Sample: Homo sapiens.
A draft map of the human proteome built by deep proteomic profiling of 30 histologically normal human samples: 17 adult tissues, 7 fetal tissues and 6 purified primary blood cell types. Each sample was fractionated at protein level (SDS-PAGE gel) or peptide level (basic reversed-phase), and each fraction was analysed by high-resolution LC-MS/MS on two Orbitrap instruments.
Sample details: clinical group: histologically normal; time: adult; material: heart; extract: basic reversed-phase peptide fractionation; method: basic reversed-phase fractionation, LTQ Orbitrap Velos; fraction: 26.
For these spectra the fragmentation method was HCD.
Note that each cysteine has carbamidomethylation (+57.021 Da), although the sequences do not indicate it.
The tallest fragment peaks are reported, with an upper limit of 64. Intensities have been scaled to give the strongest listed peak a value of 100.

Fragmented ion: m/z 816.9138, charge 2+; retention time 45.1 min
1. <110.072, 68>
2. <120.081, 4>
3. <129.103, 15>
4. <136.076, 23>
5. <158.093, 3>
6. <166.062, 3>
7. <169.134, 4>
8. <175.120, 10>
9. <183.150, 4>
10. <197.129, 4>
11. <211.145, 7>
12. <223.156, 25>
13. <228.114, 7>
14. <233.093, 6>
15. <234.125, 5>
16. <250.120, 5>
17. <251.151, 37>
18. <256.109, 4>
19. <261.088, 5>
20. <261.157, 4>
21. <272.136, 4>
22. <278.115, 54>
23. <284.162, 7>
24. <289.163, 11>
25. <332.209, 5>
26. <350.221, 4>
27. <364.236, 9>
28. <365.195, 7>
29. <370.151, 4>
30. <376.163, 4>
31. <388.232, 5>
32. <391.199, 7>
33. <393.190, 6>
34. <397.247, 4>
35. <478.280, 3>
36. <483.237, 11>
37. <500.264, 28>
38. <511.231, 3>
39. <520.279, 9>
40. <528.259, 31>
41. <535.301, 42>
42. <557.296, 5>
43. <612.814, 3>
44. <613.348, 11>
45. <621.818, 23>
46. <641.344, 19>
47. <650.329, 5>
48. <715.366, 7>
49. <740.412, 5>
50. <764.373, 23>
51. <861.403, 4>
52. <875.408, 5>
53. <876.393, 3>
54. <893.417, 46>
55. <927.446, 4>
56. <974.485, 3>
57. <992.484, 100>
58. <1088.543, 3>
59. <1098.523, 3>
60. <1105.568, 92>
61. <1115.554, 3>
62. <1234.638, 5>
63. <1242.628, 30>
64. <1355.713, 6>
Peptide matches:
  YNLHLVENDFVGGR (near certain, 99%)
Modified residues: none
Precursor error: +4.6 ppm
Explained intensity: 84%
Bonds covered: 11 of 13
Source protein: Plakophilin-2 (PKP2, Q99959)
Location: 88-101
Protein's organism: Homo sapiens
Neutral mass: 1631.813 Da
Peak assignments: 175.120 = y1; 289.163 = y3; 388.232 = y4; 535.301 = y5; 650.329 = y6; 764.373 = y7; 893.417 = y8; 992.484 = y9; 1105.568 = y10; 1242.628 = y11; 621.818 = y11^2; 1355.713 = y12; 278.115 = b2; 391.199 = b3; 528.259 = b4; 641.344 = b5; 740.412 = b6; 1098.523 = b9; 158.093 = y1-NH3; 272.136 = y3-NH3; 875.408 = y8-H2O; 876.393 = y8-NH3; 1088.543 = y10-NH3; 612.814 = y11-H2O^2; 261.088 = b2-NH3; 511.231 = b4-NH3; 250.120 = a2; 500.264 = a4; 613.348 = a5; 223.156 = int. LH-CO; 251.151 = int. LH; 350.221 = int. HLV; 364.236 = int. LHL; 365.195 = int. NLH; 478.280 = int. NLHL; 110.072 = imm. H; 120.081 = imm. F; 136.076 = imm. Y